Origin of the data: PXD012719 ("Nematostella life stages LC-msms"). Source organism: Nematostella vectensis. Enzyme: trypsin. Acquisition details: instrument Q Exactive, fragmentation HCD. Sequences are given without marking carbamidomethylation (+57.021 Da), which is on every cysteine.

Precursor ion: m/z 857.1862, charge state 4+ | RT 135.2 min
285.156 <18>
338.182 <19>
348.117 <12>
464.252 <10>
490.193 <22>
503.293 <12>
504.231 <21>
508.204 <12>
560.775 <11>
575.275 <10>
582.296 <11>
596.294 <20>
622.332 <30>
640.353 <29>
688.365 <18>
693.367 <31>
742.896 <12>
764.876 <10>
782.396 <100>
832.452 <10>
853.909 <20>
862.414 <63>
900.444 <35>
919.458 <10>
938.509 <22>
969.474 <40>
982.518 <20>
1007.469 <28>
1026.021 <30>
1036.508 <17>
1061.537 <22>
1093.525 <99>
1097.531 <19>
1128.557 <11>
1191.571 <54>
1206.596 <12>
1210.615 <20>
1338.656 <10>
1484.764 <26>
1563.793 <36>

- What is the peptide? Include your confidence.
  KNDQMYNLLAIALTLCPQQLDENVHSQLR
Confidence in the match: 99%

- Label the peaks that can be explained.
  782.396: y13^2+; 862.414: y14^2+; 1191.571: b10; 969.474: y16^2+; 1563.793: y13; 1026.021: y17^2+; 622.332: y5-H2O; 640.353: y5; 1007.469: b8; 1061.537: y18^2+; 504.231: b8^2+; 853.909: y14-NH3^2+; 1210.615: y10; 596.294: b10^2+; 982.518: y8; 1097.531: y9; 688.365: b12^2+; 285.156: y7^3+; 503.293: y4; 560.775: b9^2+; 1338.656: y11; 575.275: y14^3+